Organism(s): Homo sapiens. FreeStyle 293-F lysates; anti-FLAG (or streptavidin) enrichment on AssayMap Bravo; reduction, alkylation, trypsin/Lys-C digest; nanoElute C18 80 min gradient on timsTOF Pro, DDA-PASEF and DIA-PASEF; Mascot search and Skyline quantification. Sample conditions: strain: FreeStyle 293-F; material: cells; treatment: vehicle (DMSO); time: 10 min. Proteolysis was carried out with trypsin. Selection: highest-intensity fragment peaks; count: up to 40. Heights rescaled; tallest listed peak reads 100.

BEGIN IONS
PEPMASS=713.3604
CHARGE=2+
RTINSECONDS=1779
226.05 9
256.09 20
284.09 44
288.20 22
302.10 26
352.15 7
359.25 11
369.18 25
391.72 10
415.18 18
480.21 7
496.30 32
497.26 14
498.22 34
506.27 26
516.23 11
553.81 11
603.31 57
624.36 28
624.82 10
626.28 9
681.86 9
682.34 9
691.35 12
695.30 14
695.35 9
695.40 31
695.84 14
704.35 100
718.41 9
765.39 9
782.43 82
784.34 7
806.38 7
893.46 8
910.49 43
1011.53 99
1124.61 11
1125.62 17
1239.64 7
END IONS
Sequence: (+57.02)-EDITQSAQHALR
Match confidence: 0.80
Other possibilities: E(+57.02)DITQSAQHALR (confidence 0.10); anything else (confidence 0.10)
The peaks do not settle the modification site.
Organism: Homo sapiens
Ion assignments (top candidate): 288.20 y2 | 359.25 y3 | 496.30 y4 | 624.36 y5 | 695.40 y6 | 782.43 y7 | 391.72 y7 2+ | 910.49 y8 | 1011.53 y9 | 506.27 y9 2+ | 1124.61 y10 | 1239.64 y11 | 302.10 b2 | 415.18 b3 | 516.23 b4 | 765.39 y7-NH3 | 893.46 y8-NH3 | 497.26 y9-H2O 2+ | 553.81 y10-H2O 2+ | 284.09 b2-H2O | 498.22 b4-H2O | 626.28 b5-H2O | 784.34 b7-H2O | 704.35 precursor-H2O 2+